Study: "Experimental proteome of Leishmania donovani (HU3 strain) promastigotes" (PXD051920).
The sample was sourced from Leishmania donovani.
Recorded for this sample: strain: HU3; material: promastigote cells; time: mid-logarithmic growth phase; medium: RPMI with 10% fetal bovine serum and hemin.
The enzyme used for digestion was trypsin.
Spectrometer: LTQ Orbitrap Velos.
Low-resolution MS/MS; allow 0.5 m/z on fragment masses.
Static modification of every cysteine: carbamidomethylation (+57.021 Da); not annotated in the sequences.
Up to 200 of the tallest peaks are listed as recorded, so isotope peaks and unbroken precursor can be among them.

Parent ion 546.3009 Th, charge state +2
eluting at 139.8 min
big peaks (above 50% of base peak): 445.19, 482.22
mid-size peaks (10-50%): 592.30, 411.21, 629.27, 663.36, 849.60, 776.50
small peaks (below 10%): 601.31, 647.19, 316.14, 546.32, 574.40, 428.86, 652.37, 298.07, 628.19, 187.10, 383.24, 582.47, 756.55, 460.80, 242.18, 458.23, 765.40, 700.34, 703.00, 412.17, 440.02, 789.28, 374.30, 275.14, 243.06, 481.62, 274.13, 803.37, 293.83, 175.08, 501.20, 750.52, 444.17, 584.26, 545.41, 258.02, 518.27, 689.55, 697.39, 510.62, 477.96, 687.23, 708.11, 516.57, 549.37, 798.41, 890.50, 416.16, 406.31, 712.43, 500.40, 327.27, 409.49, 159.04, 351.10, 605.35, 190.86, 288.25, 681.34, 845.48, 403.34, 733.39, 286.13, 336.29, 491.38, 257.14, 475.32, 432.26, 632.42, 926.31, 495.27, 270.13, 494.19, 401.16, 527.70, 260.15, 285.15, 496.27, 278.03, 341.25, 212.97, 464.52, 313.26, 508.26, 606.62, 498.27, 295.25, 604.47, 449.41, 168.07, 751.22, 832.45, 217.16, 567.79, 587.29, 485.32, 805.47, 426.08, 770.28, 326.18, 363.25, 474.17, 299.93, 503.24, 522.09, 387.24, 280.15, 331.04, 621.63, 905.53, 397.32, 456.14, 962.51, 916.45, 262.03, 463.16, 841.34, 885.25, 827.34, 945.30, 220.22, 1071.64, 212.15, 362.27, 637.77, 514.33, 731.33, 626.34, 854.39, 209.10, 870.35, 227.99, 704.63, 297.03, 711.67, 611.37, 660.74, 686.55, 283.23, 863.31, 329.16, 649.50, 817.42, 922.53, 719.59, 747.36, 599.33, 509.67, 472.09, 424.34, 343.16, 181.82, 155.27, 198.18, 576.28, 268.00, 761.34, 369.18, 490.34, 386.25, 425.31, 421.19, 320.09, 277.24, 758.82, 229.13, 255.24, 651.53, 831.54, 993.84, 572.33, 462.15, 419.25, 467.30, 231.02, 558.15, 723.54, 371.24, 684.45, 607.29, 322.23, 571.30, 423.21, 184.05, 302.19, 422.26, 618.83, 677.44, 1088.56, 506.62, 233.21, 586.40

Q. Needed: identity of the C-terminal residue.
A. Lysine (K).

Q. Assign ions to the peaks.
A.
  275.14 y2 +QK
  374.30 y3 +V
  445.19 y4 +A
  592.30 y5 +F
  663.36 y6 +A
  776.50 y7 +L
  316.14 b2 +EW
  647.19 b5 +LAF
  257.14 y2-H2O
  298.07 b2-H2O
  411.21 b3-H2O
  629.27 b5-H2O
  700.34 b6-H2O
  401.16 a3
  482.22 b4-H2O or y8²⁺
  159.04 immonium W
  412.17 b3-H2O iso1

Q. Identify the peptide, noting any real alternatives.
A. EWLAFAVQK, probability 0.99

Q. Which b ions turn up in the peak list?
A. b2 and b5.

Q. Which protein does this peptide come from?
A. 5-methyltetrahydropteroyltriglutamate--homocysteine S-methyltransferase (LDBPK_310010, E9BMC4), residues 358 to 366 (not unique: other genes encoding it, 3).